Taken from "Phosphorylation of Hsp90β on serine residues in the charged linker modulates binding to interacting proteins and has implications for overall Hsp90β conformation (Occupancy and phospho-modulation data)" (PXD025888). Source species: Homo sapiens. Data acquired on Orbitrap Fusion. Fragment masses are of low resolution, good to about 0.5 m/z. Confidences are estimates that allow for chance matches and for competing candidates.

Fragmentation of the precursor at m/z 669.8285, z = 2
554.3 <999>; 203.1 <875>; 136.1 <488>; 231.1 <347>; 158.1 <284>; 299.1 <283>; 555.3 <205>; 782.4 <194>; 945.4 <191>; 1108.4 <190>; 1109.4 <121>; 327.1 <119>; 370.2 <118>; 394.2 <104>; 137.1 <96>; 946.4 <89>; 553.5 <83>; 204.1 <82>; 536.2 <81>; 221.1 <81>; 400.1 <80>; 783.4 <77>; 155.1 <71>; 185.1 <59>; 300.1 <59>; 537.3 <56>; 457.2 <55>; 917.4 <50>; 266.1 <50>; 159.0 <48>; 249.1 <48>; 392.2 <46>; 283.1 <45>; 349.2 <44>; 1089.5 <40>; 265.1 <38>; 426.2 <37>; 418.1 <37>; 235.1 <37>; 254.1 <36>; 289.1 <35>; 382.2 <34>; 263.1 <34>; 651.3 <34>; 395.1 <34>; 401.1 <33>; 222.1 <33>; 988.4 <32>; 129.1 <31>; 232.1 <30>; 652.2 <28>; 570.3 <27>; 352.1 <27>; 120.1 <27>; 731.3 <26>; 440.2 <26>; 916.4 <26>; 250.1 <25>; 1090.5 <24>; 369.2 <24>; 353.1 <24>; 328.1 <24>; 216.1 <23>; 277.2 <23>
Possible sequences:
#1 MVYYLDPSSQK[Label:13C(6)15N(2)]: 0.99
Formula: C54[13C]6H91N11[15N]2O19S; Calculated mass: 1337.6417 Da; Mass error: +0.6 ppm; Intensity explained: 66%; From protein: N-alpha-acetyltransferase 15, NatA auxiliary subunit (NAA15, Q9BXJ9)
Fragment annotation: y1 at 155.1, y2 at 283.1, y3 at 370.2, y4 at 457.2, y5 at 554.3, y7 at 782.4, y8 at 945.4, y9 at 1108.4, b2 at 231.1, b3 at 394.2, y2-18 at 265.1, y2-17 at 266.1, y3-18 at 352.1, y4-17 at 440.2, y5-18 at 536.2, y6-18 at 651.3, a2 at 203.1, immonium Y at 136.1, b3+i at 395.1, y5+i at 555.3, y7+i at 783.4, y8+i at 946.4, y9+i at 1109.4